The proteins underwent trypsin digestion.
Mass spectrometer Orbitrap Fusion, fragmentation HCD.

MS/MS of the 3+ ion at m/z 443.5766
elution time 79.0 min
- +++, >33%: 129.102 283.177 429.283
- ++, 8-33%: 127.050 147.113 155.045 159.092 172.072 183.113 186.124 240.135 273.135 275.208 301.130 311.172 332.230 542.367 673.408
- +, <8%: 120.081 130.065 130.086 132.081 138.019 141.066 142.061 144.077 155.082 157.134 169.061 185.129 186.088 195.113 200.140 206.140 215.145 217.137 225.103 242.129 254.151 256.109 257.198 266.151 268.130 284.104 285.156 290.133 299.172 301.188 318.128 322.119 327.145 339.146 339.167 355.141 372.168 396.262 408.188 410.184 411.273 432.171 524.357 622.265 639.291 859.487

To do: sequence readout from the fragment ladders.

The precursor at m/z 443.5766, charge 3+, has a neutral mass of 1327.708 Da.

From the C-terminus, the y series, with water plus one proton (19.018) as its origin:
y1 147.113: +128.095 = K
y2 275.208: +128.095 = K
y3 332.230: +57.022 = G
y4 429.283: +97.053 = P
y5 542.367: +113.084 = L/I
y6 673.408: +131.041 = M
y7 859.487: +186.079 = W
Delta (MH+ - last y): 469.23 = a stretch of undetermined residues

Take a proton (1.007) as the start and read the b series from the N-terminus:
b2 172.072: +171.065 = a gap that could be G + N
b3 285.156: +113.084 = L/I

Between the cleavages of b 285.156 and y 859.487, by the precursor mass: 185.08 = a gap that could be A + N, or G + Q

Putting the steps together: (171.065 Da)L(185.08 Da)WMLPGKK. This is not a full sequence. L stands for leucine or isoleucine, which have the same mass.

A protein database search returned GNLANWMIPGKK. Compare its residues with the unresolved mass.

The gap of 171.065 is GN, calculated 171.064.
The gap of 185.08 is AN, calculated 185.080.
Calculated mass 1327.707 Da; observed 1327.708 Da.

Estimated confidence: very high
Fragment matches: 129.102 [y1-H2O], 130.086 [y1-NH3], 144.077 [a2], 147.113 [y1], 155.045 [b2-NH3], 155.082 [PG internal], 157.134 [LA-CO internal], 159.092 [immonium W], 172.072 [b2], 185.129 [LA internal], 186.088 [AN internal], 186.124 [GK internal], 215.145 [y4++], 257.198 [y2-H2O], 268.130 [b3-NH3], 273.135 [NW-CO internal], 275.208 [y2], 283.177 [PGK internal], 285.156 [b3], 290.133 [WM-CO internal], 299.172 [NLA internal], 301.130 [NW internal], 318.128 [WM internal], 332.230 [y3], 339.167 [b4-NH3], 372.168 [ANW internal], 396.262 [IPGK internal], 411.273 [y4-H2O], 429.283 [y4], 432.171 [NWM internal], 542.367 [y5], 639.291 [b6-NH3], 673.408 [y6], 859.487 [y7]